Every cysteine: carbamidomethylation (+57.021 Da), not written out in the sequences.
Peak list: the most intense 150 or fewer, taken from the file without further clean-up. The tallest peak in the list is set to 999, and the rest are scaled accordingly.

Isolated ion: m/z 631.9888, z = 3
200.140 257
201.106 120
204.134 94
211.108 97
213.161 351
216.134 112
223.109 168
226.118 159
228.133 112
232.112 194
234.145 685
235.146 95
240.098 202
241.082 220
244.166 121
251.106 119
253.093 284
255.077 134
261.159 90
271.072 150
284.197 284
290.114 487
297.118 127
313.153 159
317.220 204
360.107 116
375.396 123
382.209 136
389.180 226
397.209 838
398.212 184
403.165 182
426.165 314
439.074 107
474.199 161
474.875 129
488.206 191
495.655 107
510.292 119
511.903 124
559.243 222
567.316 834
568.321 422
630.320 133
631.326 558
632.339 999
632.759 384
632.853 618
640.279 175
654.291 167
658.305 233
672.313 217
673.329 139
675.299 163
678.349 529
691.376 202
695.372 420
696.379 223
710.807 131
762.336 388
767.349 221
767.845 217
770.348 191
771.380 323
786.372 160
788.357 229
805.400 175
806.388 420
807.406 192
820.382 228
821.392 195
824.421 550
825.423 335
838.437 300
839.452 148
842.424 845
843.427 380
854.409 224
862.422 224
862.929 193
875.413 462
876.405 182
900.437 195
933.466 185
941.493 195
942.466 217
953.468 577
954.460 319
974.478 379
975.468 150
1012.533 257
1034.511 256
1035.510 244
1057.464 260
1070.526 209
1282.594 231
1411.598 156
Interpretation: AVIAKEDDVEEQGLYSK - 99%
Mods: none | Chemical formula: C82H132N20O31 | Monoisotopic mass: 1892.9367 Da | Mass error: +4.1 ppm | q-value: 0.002 | Taxon: Galleria mellonella
Fragment assignments:
842.424,b8
397.209,y3
567.316,y5
234.145,y2
953.468,y8
824.421,y7
678.349,y6-NH3
568.321,y5 M+1
695.372,y6
843.427,b8 M+1
825.423,y7 M+1
284.197,b3
1034.511,y9-H2O
1035.510,y9-H2O M+1
1282.594,y11
862.422,y15++
696.379,y6 M+1
1070.526,b10
941.493,b9
862.929,y15++ M+1
398.212,y3 M+1
510.292,y4
216.134,y2-H2O
235.146,y2 M+1

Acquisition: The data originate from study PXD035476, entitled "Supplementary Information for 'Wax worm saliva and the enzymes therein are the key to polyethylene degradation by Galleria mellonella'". The material is from Galleria mellonella. Sample details: material: saliva; time: larva; medium: beeswax. Digestion protease: trypsin. Note that the instrument was Q Exactive HF.